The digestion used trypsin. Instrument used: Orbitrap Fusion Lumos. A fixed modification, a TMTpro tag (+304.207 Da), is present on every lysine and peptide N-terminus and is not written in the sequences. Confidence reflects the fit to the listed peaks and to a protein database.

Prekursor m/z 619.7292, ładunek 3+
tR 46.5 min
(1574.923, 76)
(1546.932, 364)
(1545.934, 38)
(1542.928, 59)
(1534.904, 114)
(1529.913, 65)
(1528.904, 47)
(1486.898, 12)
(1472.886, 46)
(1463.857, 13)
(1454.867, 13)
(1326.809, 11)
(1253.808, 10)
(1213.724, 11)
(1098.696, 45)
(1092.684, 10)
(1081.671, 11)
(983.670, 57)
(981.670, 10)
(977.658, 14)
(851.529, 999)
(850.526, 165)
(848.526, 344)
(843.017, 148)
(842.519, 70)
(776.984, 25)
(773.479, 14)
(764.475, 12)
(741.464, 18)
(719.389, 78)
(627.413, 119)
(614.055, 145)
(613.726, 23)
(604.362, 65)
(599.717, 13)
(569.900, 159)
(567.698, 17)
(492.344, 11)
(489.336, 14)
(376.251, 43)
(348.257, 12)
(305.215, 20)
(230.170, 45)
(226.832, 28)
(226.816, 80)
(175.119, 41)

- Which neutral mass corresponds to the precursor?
  1856.166 Da, calculated as (m/z − 1.00728) × 3.

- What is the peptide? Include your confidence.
  1. ALDDVKKR: 99%

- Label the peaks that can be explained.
  175.119 is y1 +R; 569.900 is y4++ +VKK; 1253.808 is y5 +D; 627.413 is y5++; 741.464 is y7++ +LD; 376.251 is b1 +A; 489.336 is b2 +L; 604.362 is b3 +D; 719.389 is b4 +D; 348.257 is a1; 613.726 is precursor-H2O+++; 614.055 is precursor-NH3+++; 305.215 is intact tag

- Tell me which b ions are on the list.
  b1, b2, b3 and b4.